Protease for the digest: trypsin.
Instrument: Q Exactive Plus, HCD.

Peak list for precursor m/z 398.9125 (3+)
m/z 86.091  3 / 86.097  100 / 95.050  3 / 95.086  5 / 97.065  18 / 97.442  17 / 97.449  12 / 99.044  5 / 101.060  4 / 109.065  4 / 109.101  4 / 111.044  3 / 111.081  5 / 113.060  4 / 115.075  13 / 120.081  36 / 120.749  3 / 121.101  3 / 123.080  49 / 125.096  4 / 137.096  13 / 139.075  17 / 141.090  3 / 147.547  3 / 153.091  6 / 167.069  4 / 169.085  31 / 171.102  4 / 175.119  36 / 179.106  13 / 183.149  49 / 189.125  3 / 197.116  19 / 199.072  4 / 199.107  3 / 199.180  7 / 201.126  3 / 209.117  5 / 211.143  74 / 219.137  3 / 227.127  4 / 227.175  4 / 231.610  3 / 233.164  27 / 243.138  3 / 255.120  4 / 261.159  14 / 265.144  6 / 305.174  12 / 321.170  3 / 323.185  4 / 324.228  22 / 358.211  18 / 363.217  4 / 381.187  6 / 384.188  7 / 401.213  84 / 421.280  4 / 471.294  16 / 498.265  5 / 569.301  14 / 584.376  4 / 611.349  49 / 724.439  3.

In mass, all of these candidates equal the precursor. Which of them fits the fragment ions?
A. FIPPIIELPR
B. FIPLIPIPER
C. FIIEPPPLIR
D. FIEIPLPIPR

Result: B, FIPLIPIPER.

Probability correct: 99%
Peak labels:
ion	m/z
y1	175.119
y3	401.213
y5	611.349
y6	724.439
b2	261.159
b3	358.211
b4	471.294
b5	584.376
y3-NH3	384.188
a2	233.164
internal IP-CO	183.149
internal LI-CO	199.180
internal IP	211.143
internal LI	227.175
internal IPL	324.228
internal PLIP	421.280
imm(L/I)	86.097
imm(F)	120.081